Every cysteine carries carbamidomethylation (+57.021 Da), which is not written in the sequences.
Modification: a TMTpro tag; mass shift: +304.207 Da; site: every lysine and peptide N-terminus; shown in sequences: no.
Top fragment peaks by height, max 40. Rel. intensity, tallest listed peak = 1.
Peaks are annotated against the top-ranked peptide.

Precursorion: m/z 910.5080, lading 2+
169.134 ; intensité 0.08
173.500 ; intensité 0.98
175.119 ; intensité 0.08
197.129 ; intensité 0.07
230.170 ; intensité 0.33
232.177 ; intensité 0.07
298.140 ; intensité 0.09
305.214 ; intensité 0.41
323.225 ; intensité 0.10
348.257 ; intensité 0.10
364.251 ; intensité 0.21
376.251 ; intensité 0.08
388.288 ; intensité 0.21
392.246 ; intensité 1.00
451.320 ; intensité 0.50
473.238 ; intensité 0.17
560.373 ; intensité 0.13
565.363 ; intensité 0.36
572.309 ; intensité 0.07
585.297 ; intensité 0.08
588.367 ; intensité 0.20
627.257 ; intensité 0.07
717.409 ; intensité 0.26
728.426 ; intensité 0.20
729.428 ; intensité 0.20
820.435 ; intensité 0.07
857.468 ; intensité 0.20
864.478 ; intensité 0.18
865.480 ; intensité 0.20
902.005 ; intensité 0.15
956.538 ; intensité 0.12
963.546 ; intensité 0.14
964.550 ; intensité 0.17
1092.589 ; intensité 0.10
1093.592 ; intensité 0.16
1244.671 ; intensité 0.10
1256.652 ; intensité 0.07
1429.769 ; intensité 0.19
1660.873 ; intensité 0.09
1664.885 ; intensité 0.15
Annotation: 451.32 is y1, 565.36 is y2, 728.43 is y3, 857.47 is y4, 956.54 is y5, 392.25 is b1, 588.37 is b3, 717.41 is b4, 864.48 is b5, 963.55 is b6, 1092.59 is b7, 364.25 is a1, 560.37 is a3, 169.13 is PV-CO internal, 197.13 is PV internal, 473.24 is PVEF internal, 572.31 is PVEFV internal, 305.21 is intact tag, 964.55 is b6 M+1
What it could be: {"SPVEFVEYNK": "99%"}
PTMs: only the fixed ones; Elemental formula: C72[13C]14H132N14[15N]4O24; Error: +0.1 ppm; Intensity explained: 56%; Bonds covered: 8 of 9; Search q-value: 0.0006; From protein: 1-phosphatidylinositol 4,5-bisphosphate phosphodiesterase beta-1 (Plcb1, P10687); Location: 582-591; Observed mass: 1819.001 Da; Order not shown by the fragments: P2-V3

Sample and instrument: Sample from Rattus norvegicus. Conditions of this sample: material: whole brain. Protein digestion was performed with trypsin. Tandem mass spectra were obtained on Orbitrap Fusion by means of HCD fragmentation.